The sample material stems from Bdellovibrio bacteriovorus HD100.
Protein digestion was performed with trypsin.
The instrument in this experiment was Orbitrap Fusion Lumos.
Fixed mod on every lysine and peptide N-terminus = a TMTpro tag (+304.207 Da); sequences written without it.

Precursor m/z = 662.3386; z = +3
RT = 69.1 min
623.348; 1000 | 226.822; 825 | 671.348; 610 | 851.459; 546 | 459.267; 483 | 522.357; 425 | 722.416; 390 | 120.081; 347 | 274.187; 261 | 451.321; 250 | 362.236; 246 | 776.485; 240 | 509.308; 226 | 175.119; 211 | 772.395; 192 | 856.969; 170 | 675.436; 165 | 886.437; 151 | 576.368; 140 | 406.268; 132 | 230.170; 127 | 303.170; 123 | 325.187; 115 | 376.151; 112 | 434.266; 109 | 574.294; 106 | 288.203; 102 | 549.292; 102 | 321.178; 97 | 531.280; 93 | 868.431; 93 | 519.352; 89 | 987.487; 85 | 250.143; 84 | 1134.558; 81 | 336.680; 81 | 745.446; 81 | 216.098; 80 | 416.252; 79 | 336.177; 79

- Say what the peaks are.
  120.081 -> immonium F; 175.119 -> y1; 216.098 -> int. TN; 288.203 -> y2; 336.177 -> y6²⁺; 362.236 -> b1; 459.267 -> y4; 509.308 -> b2; 574.294 -> y5; 623.348 -> b3; 671.348 -> y6; 722.416 -> b4; 772.395 -> y7; 851.459 -> b5; 868.431 -> y8-H2O; 886.437 -> y8; 987.487 -> y9; 1134.558 -> y10

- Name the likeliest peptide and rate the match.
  {"GFNVEFTNTPDGNIR": 0.99}

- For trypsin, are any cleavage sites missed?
  No missed sites.